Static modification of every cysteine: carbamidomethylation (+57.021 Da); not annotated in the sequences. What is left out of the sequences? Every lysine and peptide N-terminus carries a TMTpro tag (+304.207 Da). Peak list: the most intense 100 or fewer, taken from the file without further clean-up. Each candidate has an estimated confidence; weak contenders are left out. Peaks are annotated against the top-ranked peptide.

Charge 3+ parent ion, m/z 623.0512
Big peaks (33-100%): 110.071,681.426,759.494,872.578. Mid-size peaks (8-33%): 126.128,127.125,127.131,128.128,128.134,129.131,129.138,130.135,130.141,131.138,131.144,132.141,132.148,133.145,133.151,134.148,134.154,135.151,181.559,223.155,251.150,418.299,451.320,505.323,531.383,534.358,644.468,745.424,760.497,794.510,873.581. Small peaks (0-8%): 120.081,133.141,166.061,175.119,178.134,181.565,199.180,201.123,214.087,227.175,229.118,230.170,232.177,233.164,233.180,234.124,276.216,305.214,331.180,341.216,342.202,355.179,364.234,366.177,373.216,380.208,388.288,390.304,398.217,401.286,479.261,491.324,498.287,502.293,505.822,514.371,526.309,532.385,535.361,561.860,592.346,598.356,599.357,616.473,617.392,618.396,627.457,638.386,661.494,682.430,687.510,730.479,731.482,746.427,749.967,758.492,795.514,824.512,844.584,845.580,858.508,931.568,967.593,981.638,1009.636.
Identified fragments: 451.320 is y1 | 598.356 is y2 | 745.424 is y3 | 373.216 is y3²⁺ | 858.508 is y4 | 498.287 is y5²⁺ | 418.299 is b1 | 531.383 is b2 | 644.468 is b3 | 759.494 is b4 | 872.578 is b5 | 1009.636 is b6 | 505.323 is b6²⁺ | 561.860 is b7²⁺ | 534.358 is y2-CH4SO | 681.426 is y3-CH4SO | 341.216 is y3-CH4SO²⁺ | 794.510 is y4-CH4SO | 931.568 is y5-CH4SO | 390.304 is a1 | 616.473 is a3 | 844.584 is a5 | 981.638 is a6 | 199.180 is internal-LL-CO | 201.123 is internal-LD-CO | 223.155 is internal-IH-CO | 227.175 is internal-LL | 229.118 is internal-LD | 251.150 is internal-IH | 342.202 is internal-LLD | 364.234 is internal-IHI | 366.177 is internal-DIH | 398.217 is internal-HIF | 479.261 is internal-LDIH | 110.071 is imm. H | 120.081 is imm. F | 305.214 is whole tag | 126.128 is tag reporter | 127.125 is tag reporter | 127.131 is tag reporter | 128.128 is tag reporter | 128.134 is tag reporter | 129.131 is tag reporter | 129.138 is tag reporter | 130.135 is tag reporter | 130.141 is tag reporter | 131.138 is tag reporter | 131.144 is tag reporter | 132.141 is tag reporter | 132.148 is tag reporter | 133.141 is tag reporter | 133.145 is tag reporter | 133.151 is tag reporter | 134.148 is tag reporter | 134.154 is tag reporter | 135.151 is tag reporter | 505.822 is b6²⁺+i | 532.385 is b2+i | 535.361 is y2-CH4SO+i | 599.357 is y2+i | 682.430 is y3-CH4SO+i | 746.427 is y3+i | 760.497 is b4+i | 795.514 is y4-CH4SO+i | 845.580 is a5+i | 873.581 is b5+i
Ranking:
1. ILLDIHIFM[+15.9949]K | near certain
Modified residues: oxidation on M9 | Molecular formula: C76[13C]14H149N15[15N]4O20S | Theoretical neutral mass: 1866.1298 Da | Mass error: +1.0 ppm | Protein's organism: Homo sapiens | Order not shown by the fragments: none

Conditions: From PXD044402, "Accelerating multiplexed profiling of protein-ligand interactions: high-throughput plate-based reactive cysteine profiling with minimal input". Source organism: Homo sapiens. HEK293T lysate (10–20 µg) treated with compounds (50 µM, 1 h), DBIA probe labelling, SP3 one-pot digestion (Lys-C/trypsin), TMT 18-plex labelling, streptavidin enrichment of probe-labelled cysteine peptides, fractionation, Orbitrap Eclipse LC-MS/MS. Enzyme used for proteolysis: trypsin. Instrument: Orbitrap Eclipse, HCD.